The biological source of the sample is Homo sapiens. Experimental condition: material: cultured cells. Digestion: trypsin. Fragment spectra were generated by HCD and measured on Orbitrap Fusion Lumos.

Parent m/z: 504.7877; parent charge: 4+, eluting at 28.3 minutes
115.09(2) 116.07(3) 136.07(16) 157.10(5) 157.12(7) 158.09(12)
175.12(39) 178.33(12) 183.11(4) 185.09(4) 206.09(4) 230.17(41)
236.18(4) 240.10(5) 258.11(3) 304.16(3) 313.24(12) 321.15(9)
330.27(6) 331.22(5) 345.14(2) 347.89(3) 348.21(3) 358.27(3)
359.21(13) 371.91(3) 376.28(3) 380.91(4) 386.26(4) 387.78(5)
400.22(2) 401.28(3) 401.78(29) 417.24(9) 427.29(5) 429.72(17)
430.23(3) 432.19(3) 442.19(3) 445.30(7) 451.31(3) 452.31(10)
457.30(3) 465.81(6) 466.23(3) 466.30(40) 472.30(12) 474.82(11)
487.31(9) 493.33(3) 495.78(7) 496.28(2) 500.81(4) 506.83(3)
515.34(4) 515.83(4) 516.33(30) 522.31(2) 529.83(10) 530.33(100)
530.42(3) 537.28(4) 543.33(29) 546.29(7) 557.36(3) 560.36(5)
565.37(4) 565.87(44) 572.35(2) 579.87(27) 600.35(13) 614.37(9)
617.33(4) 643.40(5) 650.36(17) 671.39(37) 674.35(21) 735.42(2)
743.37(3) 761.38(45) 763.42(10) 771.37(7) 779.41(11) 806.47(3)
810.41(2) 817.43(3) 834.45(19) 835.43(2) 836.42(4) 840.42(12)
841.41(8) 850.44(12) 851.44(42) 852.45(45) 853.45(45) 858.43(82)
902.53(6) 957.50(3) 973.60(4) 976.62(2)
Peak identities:
175.12	y1 +R
304.16	y2 +E
417.24	y3 +L
546.29	y4 +E
617.33	y5 +A
674.35	y6 +G
761.38	y7 +S
858.43	y8 +P
429.72	y8++
957.50	y9 +V
445.30	b2 +SK(tmt)
401.78	b3++ +K(tmt)
466.30	b4++ +E
530.33	b5++ +Q
579.87	b6++ +V
158.09	y1-NH3
400.22	y3-NH3
743.37	y7-H2O
840.42	y8-H2O
841.41	y8-NH3
427.29	b2-H2O
457.30	b4-H2O++
157.10	internal-PS-CO
185.09	internal-PS
240.10	internal-EQ-H2O
258.11	internal-EQ
345.14	internal-SGAE
442.19	internal-PSGAE
487.31	internal-K(tmt)E
230.17	whole tag
Ranked matches:
1. SK(tmt)K(tmt)EQVPSGAELER, probability 0.90
Mods: a TMT 6/10/11-plex tag on K2 and a TMT 6/10/11-plex tag on K3 | Molecular formula: C81[13C]8H152N22[15N]2O28 | Calculated monoisotopic mass: 2015.1417 Da | Precursor error: -9.9 ppm | Share of listed intensity explained: 46% | Bond coverage: 12 of 13 | Protein: LIM domain only protein 7 (LMO7, Q8WWI1) | Measured neutral mass: 2015.122 Da | Residues whose order the peaks leave open: S1-K2